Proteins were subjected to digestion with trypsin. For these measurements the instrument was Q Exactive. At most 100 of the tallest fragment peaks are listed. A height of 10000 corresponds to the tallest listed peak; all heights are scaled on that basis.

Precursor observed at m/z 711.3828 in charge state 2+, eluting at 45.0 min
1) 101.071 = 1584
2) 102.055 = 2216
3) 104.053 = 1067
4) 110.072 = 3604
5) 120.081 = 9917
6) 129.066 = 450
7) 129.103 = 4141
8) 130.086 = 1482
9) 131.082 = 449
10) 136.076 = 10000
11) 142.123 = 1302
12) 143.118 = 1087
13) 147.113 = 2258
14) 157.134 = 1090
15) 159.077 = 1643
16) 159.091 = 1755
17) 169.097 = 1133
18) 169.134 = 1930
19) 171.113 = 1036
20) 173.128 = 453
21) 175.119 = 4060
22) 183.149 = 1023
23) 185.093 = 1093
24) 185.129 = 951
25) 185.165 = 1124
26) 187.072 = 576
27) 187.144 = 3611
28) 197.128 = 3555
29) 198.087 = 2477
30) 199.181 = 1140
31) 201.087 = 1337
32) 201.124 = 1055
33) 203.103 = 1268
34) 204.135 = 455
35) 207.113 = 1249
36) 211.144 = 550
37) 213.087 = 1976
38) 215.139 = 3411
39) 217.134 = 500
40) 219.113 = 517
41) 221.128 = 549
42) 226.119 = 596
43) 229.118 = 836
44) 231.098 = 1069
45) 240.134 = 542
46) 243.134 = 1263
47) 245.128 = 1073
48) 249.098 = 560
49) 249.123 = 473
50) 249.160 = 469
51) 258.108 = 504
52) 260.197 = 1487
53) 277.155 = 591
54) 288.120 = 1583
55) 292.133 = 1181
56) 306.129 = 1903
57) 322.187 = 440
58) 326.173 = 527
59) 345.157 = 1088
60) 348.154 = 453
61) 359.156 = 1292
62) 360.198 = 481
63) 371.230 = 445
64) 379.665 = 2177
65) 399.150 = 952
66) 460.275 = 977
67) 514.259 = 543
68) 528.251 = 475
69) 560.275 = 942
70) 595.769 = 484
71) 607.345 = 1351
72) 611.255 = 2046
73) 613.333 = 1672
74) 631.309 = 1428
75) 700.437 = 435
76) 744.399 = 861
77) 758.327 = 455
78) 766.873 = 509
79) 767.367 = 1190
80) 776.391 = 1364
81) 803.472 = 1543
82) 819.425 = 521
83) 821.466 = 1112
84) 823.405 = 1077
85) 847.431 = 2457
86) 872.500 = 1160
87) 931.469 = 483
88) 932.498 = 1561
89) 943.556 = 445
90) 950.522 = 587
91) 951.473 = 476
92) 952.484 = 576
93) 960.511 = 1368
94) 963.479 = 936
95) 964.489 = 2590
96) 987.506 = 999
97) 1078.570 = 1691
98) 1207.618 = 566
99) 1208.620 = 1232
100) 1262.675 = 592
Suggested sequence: LTEGAETLFAELK (secure)
Calculated mass: 1420.7450 Da
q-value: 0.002
Residues whose order the peaks leave open: L1-T2, G4-A5, T7-L8, A10-E11
Fragment assignments:
* 102.055 = imm E
* 120.081 = imm F
* 129.103 = y1-H2O
* 130.086 = y1-NH3
* 147.113 = y1
* 187.144 = a2
* 197.128 = b2-H2O
* 215.139 = b2
* 258.108 = EGA internal
* 260.197 = y2
* 288.120 = TEG internal
* 326.173 = b3-H2O
* 348.154 = FAE internal
* 359.156 = TEGA internal
* 371.230 = y3-H2O
* 460.275 = y4
* 607.345 = y5
* 803.472 = y7-H2O
* 821.466 = y7
* 932.498 = y8-H2O
* 950.522 = y8
* 1078.570 = y10
* 1207.618 = y11